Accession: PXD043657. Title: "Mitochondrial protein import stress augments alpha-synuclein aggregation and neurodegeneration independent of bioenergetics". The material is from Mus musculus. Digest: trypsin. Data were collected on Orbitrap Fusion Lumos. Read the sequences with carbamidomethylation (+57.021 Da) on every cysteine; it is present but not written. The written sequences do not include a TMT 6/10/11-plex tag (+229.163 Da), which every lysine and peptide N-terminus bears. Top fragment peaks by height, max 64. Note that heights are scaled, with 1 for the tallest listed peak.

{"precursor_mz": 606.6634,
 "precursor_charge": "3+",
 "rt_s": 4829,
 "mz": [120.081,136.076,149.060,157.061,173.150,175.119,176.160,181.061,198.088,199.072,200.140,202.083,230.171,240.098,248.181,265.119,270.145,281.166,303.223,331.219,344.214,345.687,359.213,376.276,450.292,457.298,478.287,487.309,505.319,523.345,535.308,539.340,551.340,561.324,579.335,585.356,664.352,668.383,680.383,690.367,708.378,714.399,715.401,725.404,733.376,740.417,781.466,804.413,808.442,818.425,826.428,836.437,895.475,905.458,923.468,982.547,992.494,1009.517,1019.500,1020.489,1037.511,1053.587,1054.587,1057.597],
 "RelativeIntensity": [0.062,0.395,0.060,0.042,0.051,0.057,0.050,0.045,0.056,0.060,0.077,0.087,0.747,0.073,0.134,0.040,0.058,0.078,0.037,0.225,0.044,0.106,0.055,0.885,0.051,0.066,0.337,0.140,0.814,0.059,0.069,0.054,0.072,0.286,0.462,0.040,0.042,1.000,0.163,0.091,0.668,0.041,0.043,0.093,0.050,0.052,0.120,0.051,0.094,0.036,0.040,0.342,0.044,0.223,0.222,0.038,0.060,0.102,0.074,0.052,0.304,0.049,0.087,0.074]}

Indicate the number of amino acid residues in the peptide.
Its length is 11 residues.

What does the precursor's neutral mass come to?
It is 1816.968 Da, since (m/z − 1.00728) × 3 gives that value.

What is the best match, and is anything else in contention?
TFTEQSNIYEK
Chance of being right: 99%

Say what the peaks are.
120.081: Imm-F
136.076: Imm-Y
202.083: SN internal
230.171: whole tag
303.223: a1
331.219: b1
376.276: y1
450.292: a2
478.287: b2
487.309: y2-H2O
505.319: y2
551.340: a3
561.324: b3-H2O
579.335: b3
668.383: y3
680.383: a4
690.367: b4-H2O
708.378: b4
781.466: y4
808.442: a5
818.425: b5-H2O
836.437: b5
895.475: a6
905.458: b6-H2O
923.468: b6
982.547: y6
1009.517: a7
1019.500: b7-H2O
1020.489: b7-NH3
1037.511: b7